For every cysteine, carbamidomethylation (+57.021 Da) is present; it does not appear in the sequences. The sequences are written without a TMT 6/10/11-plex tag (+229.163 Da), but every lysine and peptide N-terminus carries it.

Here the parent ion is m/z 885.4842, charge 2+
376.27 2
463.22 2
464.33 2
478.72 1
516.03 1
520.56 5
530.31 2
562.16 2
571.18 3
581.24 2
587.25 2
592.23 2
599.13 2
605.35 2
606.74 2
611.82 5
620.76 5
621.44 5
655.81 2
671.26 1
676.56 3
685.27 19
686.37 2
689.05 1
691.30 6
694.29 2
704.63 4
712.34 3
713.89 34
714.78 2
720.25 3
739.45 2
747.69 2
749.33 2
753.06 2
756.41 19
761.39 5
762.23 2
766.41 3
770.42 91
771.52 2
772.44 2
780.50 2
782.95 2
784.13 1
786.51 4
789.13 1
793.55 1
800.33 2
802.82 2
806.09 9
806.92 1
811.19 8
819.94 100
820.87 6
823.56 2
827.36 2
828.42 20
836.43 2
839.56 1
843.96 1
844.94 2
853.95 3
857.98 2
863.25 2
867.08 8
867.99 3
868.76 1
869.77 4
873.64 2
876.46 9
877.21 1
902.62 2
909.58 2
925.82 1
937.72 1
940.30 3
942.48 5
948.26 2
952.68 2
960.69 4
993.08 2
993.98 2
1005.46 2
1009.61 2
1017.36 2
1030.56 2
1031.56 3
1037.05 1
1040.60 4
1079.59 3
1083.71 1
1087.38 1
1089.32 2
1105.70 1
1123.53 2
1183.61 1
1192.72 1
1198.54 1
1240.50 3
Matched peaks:
819.94,b13 2+
770.42,b12 2+
713.89,b11 2+
828.42,b5
685.27,b10 2+
876.46,precursor-H2O 2+
691.30,b4
942.48,y9
1040.60,b7
1240.50,b9
712.34,y7-H2O
1079.59,y10
827.36,y8-H2O
Best candidate: YALNHPDTVEGLVL
Confidence: high
Elemental formula: C78[13C]4H129N18[15N]O24; Precursor error: -1.4 ppm; Cleavages seen: 8 of 13; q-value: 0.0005; From protein: Protein NDRG2 (Ndrg2, Q8VBU2); Protein's organism: Rattus norvegicus; Observed mass: 1768.954 Da; Order not shown by the fragments: Y1-N4, P6-D7, T8-V9

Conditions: Species of origin: Rattus norvegicus. Proteolysis was carried out with trypsin. Note that the data were acquired on Orbitrap Fusion Lumos with CID fragmentation. Expect fragment mass errors of up to 0.5 m/z.